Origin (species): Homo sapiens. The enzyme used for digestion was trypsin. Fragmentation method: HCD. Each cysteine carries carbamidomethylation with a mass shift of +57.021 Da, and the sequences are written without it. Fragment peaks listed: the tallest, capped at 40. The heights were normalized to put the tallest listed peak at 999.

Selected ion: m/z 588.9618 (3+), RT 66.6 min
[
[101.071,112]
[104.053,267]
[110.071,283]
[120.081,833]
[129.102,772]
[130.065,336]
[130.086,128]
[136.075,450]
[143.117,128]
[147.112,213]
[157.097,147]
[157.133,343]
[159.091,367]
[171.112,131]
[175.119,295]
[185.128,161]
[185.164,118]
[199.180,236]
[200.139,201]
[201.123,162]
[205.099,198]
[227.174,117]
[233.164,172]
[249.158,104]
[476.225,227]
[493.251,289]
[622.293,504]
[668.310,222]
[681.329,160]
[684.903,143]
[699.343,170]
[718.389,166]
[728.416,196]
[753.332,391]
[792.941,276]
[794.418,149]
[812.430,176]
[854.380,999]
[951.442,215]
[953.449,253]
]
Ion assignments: 175.119 [y1 +R]; 493.251 [y4 +NGF]; 622.293 [y5 +E]; 753.332 [y6 +M]; 854.380 [y7 +T]; 953.449 [y8 +V]; 200.139 [b2 +AK]; 699.343 [b6]; 812.430 [b7 +L]; 476.225 [y4-NH3]; 681.329 [b6-H2O]; 794.418 [b7-H2O]; 201.123 [int VT]; 104.053 [imm. M]; 120.081 [imm. F]; 159.091 [imm. W]
Peptide matches: {"AKTPDWLVTMENGFR": "very strong"}
Calculated mass: 1763.8665 Da; Precursor error: -1.7 ppm; Bonds covered: 8 of 14; Source protein: Protein FAM170A (FAM170A, A1A519); Location: 215-229; Species: Homo sapiens; Observed mass: 1763.864 Da; Stretches of unproven order: A1-K2, T3-W6, N12-F14